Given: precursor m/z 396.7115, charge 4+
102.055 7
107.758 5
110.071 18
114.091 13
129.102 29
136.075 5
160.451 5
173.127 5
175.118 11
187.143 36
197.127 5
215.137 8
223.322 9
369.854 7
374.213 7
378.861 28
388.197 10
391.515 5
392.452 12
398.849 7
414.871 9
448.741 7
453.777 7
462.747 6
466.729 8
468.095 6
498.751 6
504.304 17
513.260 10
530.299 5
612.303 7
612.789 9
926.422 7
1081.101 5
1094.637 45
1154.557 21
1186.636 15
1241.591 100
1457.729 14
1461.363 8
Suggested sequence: KTLSEETRQHQAR 0.99
Calculated monoisotopic mass: 1582.8176 Da
Explained intensity: 37%
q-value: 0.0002
Precursor neutral mass: 1582.817 Da
Residues whose order the peaks leave open: K1-L3, T7-H10, Q11-A12
Marked peaks:
102.055 7 immonium E
107.758 5 unassigned
110.071 18 immonium H
114.091 13 unassigned
129.102 29 unassigned
136.075 5 unassigned
160.451 5 unassigned
173.127 5 unassigned
175.118 11 y1
187.143 36 unassigned
197.127 5 unassigned
215.137 8 unassigned
223.322 9 unassigned
369.854 7 unassigned
374.213 7 y3
378.861 28 unassigned
388.197 10 unassigned
391.515 5 unassigned
392.452 12 precursor-NH3 4+
398.849 7 unassigned
414.871 9 unassigned
448.741 7 y7 2+
453.777 7 unassigned
462.747 6 unassigned
466.729 8 unassigned
468.095 6 unassigned
498.751 6 unassigned
504.304 17 unassigned
513.260 10 y8 2+
530.299 5 unassigned
612.303 7 unassigned
612.789 9 y10-NH3 2+
926.422 7 unassigned
1081.101 5 unassigned
1094.637 45 unassigned
1154.557 21 y9
1186.636 15 unassigned
1241.591 100 y10
1457.729 14 unassigned
1461.363 8 unassigned

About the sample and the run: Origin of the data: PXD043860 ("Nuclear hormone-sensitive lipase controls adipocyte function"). Sample source (organism): Homo sapiens. The protein sample was treated with trypsin for digestion. What were the spectra measured on? Q Exactive. Processing: isotope clusters collapsed and converted to charge 1; other peaks left as measured.